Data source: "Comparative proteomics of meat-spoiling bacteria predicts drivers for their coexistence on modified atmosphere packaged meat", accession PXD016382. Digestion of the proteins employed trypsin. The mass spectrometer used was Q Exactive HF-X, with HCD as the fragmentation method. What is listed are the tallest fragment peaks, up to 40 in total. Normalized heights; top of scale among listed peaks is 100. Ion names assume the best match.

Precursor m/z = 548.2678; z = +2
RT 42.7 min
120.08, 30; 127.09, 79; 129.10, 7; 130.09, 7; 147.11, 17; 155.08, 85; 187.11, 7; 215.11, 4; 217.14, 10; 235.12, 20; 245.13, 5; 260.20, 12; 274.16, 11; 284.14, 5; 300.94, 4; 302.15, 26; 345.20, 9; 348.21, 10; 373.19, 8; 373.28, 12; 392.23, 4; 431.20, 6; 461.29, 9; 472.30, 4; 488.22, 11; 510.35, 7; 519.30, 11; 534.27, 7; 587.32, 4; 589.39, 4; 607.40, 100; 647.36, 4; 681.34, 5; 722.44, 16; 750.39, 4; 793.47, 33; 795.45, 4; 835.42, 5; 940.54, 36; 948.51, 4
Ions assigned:
472.30: y4+
587.32: y5+ +D
750.39: y6+ +Y
215.11: b2+ +DV
187.11: a2+
Possible sequences:
  DVMYDIPSR 90%
PTMs: none | Matched intensity: 3% | Bond coverage: 4 of 8 | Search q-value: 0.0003 | Neutral mass: 1094.521 Da